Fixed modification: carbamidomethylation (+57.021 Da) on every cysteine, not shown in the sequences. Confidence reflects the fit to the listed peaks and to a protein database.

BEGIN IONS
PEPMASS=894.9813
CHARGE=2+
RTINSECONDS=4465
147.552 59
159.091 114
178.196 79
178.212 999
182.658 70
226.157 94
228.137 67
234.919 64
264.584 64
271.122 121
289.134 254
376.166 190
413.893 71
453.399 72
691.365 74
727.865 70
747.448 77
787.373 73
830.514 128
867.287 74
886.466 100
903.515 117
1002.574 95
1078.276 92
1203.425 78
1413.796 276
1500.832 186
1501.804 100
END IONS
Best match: CKSPNSIVIVENLTSK
Confidence: probable, 90%
PTMs: only the fixed ones; Chemical formula: C76H133N21O26S; Calculated monoisotopic mass: 1787.9451 Da; Mass error: +1.6 ppm; Matched intensity: 36%; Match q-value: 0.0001; Observed mass: 1787.948 Da; Order not fixed by the main ion series: C1-K2, P4-I7, I9-V10, E11-K16
Assignments: y6 = 691.37 | y8 = 903.52 | y13 = 1413.80 | y14 = 1500.83 | b2 = 289.13 | b3 = 376.17 | b7 = 787.37 | b2-H2O = 271.12 | precursor-NH3^2 = 886.47

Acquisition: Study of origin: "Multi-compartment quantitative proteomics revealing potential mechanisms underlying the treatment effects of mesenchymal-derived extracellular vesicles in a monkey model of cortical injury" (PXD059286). Taxonomy: Macaca mulatta. Conditions of this sample: material: depleted plasma; health: cortical injury of primary motor cortex; time: 14 days after injury (before second infusion). Enzyme: trypsin. Instrument: Orbitrap Fusion Lumos; fragmentation: HCD.